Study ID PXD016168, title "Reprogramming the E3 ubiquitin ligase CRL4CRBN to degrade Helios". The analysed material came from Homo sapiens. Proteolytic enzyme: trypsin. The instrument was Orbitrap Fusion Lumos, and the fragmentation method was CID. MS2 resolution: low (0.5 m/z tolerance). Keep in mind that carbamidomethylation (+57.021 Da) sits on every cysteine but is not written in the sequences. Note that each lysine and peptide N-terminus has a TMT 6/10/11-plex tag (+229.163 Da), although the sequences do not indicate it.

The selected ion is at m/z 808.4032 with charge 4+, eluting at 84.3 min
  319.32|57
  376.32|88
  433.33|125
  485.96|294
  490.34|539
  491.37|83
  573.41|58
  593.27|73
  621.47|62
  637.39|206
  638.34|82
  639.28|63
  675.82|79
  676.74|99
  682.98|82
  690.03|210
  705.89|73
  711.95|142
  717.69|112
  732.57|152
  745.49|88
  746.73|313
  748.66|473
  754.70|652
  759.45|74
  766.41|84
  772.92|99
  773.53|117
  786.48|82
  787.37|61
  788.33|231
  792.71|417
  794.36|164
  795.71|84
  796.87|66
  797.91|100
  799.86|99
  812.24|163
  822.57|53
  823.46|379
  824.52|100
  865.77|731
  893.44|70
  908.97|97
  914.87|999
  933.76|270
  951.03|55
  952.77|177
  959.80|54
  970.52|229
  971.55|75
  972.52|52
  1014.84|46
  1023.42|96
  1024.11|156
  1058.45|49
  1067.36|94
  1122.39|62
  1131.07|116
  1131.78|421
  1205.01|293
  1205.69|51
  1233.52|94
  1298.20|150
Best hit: SNQLFNGHGGHIMPPTQSQFGEM[Oxidation]GGK
How sure: 99%
Runners-up: none found
Theoretical neutral mass: 3229.5803 Da
Precursor mass error: +1.1 ppm
Intensity explained: 60%
Bond coverage: 14 of 25
Protein match: Eukaryotic translation initiation factor 4 gamma 2 (EIF4G2, P78344)
Location: 403-428
Taxon: Homo sapiens
Observed mass: 3229.584 Da
Fragment ions:
376.32,y1
433.33,y2
490.34,y3
637.39,y4
319.32,y4++
766.41,y5
823.46,y6
970.52,y7
485.96,y7++
621.47,b10++
690.03,b11++
746.73,b12++
812.24,b13++
908.97,b15++
959.80,b16++
1067.36,b18++
711.95,b18+++
1131.07,b19++
754.70,b19+++
1205.01,b20++
1233.52,b21++
865.77,b22+++
914.87,b23+++
952.77,b25+++
682.98,b17+++ or y17+++
491.37,y3 iso1
638.34,y4 iso1
824.52,y6 iso1
971.55,y7 iso1